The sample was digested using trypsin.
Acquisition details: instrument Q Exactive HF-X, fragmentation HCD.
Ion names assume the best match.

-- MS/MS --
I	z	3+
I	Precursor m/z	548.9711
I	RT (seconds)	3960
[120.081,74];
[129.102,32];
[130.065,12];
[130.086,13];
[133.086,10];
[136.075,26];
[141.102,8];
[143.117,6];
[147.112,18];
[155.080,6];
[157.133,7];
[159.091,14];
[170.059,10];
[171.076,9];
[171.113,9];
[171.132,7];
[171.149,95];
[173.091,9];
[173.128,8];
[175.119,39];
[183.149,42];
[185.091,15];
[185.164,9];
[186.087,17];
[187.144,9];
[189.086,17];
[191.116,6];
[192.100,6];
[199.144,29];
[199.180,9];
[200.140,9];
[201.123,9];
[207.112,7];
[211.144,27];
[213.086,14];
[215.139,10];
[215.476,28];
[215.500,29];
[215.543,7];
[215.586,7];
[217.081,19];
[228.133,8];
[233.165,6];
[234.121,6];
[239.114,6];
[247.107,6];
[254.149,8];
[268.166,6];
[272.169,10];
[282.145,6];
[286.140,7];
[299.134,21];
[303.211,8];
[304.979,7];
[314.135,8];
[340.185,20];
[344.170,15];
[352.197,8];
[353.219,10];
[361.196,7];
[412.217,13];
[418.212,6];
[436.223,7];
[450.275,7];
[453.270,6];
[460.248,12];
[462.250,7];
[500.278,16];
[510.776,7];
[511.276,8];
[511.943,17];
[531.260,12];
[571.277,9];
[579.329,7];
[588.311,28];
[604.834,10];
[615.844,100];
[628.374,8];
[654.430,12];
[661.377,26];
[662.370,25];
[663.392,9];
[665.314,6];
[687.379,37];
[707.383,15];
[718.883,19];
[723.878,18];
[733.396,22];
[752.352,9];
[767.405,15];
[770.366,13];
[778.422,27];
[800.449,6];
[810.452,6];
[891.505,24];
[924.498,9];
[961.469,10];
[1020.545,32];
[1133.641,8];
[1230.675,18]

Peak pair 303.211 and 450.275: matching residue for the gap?
The gap equals 147.064 and corresponds to phenylalanine (F), which has a residue mass of 147.068.

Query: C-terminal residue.
Lysine, i.e. K.

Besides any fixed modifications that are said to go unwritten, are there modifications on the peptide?
No, nothing to report.

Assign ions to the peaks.
y1	147.112
y2	303.211
y3	450.275
y4	579.329
y5	707.383
y6	778.422
y7	891.505
y8	1020.545
y8^2	510.776
y9	1133.641
y10	1230.675
y10^2	615.844
y12^2	723.878
b2	199.144
y1-H2O	129.102
y1-NH3	130.086
b3-H2O	268.166
a2	171.149
internal SEP	314.135
internal EPI	340.185
internal PIEL	453.270
immonium F	120.081
y8^2+i	511.276

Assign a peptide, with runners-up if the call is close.
  VVSEPIELAQEFRK (prob. 99%)